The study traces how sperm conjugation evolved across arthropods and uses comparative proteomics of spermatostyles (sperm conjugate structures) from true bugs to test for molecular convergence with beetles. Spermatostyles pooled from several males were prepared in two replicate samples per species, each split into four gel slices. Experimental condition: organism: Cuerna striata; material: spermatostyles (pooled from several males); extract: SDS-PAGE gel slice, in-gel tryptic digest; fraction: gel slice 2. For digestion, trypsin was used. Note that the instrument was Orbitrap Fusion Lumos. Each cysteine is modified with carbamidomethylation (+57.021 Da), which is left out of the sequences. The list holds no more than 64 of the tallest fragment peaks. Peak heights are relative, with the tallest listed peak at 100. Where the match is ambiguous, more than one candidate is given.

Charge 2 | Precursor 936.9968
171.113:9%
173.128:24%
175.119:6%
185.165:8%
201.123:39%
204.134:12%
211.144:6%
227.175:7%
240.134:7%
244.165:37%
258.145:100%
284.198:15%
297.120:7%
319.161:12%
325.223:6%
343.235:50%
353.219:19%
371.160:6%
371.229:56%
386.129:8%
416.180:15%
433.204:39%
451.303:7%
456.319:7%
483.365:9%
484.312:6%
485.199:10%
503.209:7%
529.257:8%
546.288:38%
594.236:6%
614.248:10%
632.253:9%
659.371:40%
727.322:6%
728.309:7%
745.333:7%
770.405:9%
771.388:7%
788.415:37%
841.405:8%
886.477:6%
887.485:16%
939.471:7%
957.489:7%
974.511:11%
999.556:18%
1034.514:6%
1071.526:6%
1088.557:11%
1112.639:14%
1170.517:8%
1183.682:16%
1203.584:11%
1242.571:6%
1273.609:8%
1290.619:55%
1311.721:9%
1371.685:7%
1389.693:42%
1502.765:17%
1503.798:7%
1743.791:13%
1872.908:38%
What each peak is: internal LG at 171.11 | a2 at 173.13 | b2 at 201.12 | y2 at 204.13 | internal II at 227.18 | b3-H2O at 240.13 | b3 at 258.15 | internal LGI at 284.20 | y3 at 319.16 | a4 at 343.24 | b4-H2O at 353.22 | b4 at 371.23 | y4-NH3 at 416.18 | y4 at 433.20 | a5 at 456.32 | b5 at 484.31 | y5-NH3 at 529.26 | y5 at 546.29 | y6 at 659.37 | y7-H2O at 770.41 | y7-NH3 at 771.39 | y7 at 788.42 | y8 at 887.49 | y9-NH3 at 957.49 | y9 at 974.51 | y10-NH3 at 1071.53 | y10 at 1088.56 | y11 at 1203.58 | y12 at 1290.62 | y13-H2O at 1371.69 | y13 at 1389.69 | y14 at 1502.77
Top candidate: SLGIIVSDNSVELLNDGK
ID confidence: 99%
Bond coverage: 15 of 17
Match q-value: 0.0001
From protein: VWFD domain-containing protein (g.12674, A0A1B6GC65)
Location: 35-52
Observed mass: 1871.979 Da
Stretches of unproven order: S1-L2, G17-K18